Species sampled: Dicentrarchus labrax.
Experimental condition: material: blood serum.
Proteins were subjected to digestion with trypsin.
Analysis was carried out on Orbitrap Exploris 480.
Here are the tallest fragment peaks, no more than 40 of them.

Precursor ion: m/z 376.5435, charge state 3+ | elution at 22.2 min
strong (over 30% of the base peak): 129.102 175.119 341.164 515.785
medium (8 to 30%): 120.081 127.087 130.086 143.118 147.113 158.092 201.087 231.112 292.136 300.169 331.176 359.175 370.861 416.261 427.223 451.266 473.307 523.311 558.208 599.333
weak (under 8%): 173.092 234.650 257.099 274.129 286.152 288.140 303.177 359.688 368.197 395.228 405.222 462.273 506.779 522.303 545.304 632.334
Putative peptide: PERISELQR (prob. 99%)
Theoretical neutral mass: 1126.6095 Da; Share of listed intensity explained: 37%; Bond coverage: 7 of 8; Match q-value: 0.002; Specificity: one end was not made by the enzyme; Order not shown by the fragments: R3-I4
Fragment annotation:
mz,ion
175.119,y1+
303.177,y2+
416.261,y3+
545.304,y4+
632.334,y5+
451.266,y7++
515.785,y8++
158.092,y1-NH3+
286.152,y2-NH3+
506.779,y8-H2O++